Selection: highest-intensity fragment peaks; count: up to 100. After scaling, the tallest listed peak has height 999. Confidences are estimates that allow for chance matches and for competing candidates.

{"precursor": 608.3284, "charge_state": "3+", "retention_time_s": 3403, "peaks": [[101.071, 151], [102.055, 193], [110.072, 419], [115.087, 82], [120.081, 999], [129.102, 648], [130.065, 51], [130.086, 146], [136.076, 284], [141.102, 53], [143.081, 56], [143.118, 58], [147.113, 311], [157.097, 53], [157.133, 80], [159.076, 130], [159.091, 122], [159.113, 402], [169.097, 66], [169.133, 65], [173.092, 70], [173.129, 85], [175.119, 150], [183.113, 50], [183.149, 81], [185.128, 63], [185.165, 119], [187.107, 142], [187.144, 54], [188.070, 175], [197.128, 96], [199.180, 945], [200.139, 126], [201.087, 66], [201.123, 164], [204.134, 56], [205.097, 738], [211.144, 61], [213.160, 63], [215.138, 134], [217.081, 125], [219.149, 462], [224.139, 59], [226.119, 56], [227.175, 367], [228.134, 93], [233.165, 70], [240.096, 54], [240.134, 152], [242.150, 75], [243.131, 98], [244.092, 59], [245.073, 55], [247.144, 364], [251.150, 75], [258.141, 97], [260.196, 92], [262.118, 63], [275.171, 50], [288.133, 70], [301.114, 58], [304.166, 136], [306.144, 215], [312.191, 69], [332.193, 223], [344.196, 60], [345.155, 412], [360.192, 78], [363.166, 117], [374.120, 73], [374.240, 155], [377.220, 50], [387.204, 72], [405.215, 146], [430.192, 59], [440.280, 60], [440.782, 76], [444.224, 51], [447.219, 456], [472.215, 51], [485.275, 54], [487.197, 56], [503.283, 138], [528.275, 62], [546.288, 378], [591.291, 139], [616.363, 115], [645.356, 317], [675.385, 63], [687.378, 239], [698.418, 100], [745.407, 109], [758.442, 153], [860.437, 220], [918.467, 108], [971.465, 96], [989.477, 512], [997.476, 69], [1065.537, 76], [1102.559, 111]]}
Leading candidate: FKGTVAAEGGFLVVN[+0.9840]GQK (0.98)
Molecular formula: C83H131N21O25; Calculated monoisotopic mass: 1821.9625 Da; Matched intensity: 29%; Cleavages seen: 9 of 17; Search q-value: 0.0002; Observed mass: 1821.963 Da; Order taken from the database: F1-A7, E8-G10
Fragment assignments:
mz,ion
101.071,Imm-Q
102.055,Imm-E
120.081,Imm-F
129.102,y1-H2O
130.086,y1-NH3
147.113,y1
242.150,int(VAA)
244.092,int(EGG)
258.141,y2-NH3
262.118,int(GGF)
275.171,y2
301.114,int(N[+0.9840]GQ)
332.193,y3
430.192,y4-NH3
447.219,y4
546.288,y5
645.356,y6
675.385,b7
758.442,y7
918.467,b10
1065.537,b11

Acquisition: Origin (species): Drosophila melanogaster. Proteins were cut into peptides with trypsin. Instrument: Q Exactive; fragmentation: HCD.